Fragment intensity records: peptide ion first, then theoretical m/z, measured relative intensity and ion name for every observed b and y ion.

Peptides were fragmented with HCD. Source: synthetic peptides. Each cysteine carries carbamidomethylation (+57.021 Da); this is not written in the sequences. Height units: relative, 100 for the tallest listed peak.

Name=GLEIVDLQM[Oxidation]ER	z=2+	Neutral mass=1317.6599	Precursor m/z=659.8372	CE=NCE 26
peak;m/z;Int.;label
1;171.113;46;b2
2;175.119;5;y1
3;300.155;90;b3
4;304.162;7;y2
5;346.673;1;y5++
6;404.187;1;y6++
7;413.239;43;b4
8;451.197;15;y3
9;453.721;7;y7++
10;510.263;9;y8++
11;512.308;16;b5
12;574.784;7;y9++
13;579.255;31;y4
14;627.335;6;b6
15;631.326;1;y10++
16;692.340;25;y5
17;740.419;6;b7
18;807.367;100;y6
19;868.477;2;b8
20;906.435;100;y7
21;1015.513;1;b9
22;1019.519;33;y8
23;1144.555;1;b10
24;1148.562;10;y9

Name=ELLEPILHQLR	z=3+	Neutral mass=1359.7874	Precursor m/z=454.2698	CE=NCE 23
peak;m/z;Int.;label
1;175.119;1;y1
2;243.134;15;b2
3;277.164;1;y4++
4;288.203;1;y2
5;333.706;2;y5++
6;356.218;1;b3
7;390.248;2;y6++
8;416.262;2;y3
9;438.774;100;y7++
10;485.261;1;b4
11;503.296;12;y8++
12;553.320;4;y4
13;559.838;18;y9++
14;582.313;1;b5
15;616.380;1;y10++
16;666.405;5;y5
17;695.397;1;b6
18;779.489;1;y6
19;876.541;2;y7

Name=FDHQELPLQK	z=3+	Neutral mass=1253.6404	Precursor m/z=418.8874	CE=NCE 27
peak;m/z;Int.;label
1;147.113;6;y1
2;243.158;33;y4++
3;264.614;2;b4++
4;275.171;16;y2
5;329.135;17;b5++
6;385.677;4;b6++
7;388.255;14;y3
8;400.162;8;b3
9;434.203;3;b7++
10;485.308;100;y4
11;496.780;2;y8++
12;528.220;10;b4
13;554.293;11;y9++
14;598.392;3;y5
15;657.263;65;b5
16;727.435;1;y6
17;770.347;10;b6
18;855.493;2;y7

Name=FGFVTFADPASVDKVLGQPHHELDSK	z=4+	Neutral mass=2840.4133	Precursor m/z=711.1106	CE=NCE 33
peak;m/z;Int.;label
1;147.113;20;y1
2;205.097;58;b2
3;234.145;65;y2
4;349.172;5;y3
5;352.166;95;b3
6;433.212;4;y7++
7;451.234;7;b4
8;462.256;8;y4
9;481.738;16;y8++
10;552.282;5;b5
11;574.278;10;y10++
12;591.298;13;y5
13;630.820;9;y11++
14;653.009;62;y18+++
15;680.354;8;y12++
16;691.352;21;y19+++
17;715.031;13;y20+++
18;728.357;17;y6
19;744.402;12;y13++
20;764.054;8;y21+++
21;797.736;9;y22+++
22;801.915;9;y14++
23;851.450;11;y15++
24;865.416;7;y7
25;894.966;17;y16++
26;930.484;18;y17++
27;962.469;34;y8
28;979.010;100;y18++
29;1036.524;23;y19++
30;1072.043;27;y20++
31;1145.577;8;y21++
32;1147.549;20;y10
33;1196.101;6;y22++
34;1260.633;10;y11

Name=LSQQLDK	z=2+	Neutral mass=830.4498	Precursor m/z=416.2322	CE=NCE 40
peak;m/z;Int.;label
1;147.113;100;y1
2;201.123;30;b2
3;262.140;21;y2
4;329.182;6;b3
5;375.224;13;y3
6;503.282;3;y4
7;718.373;14;y6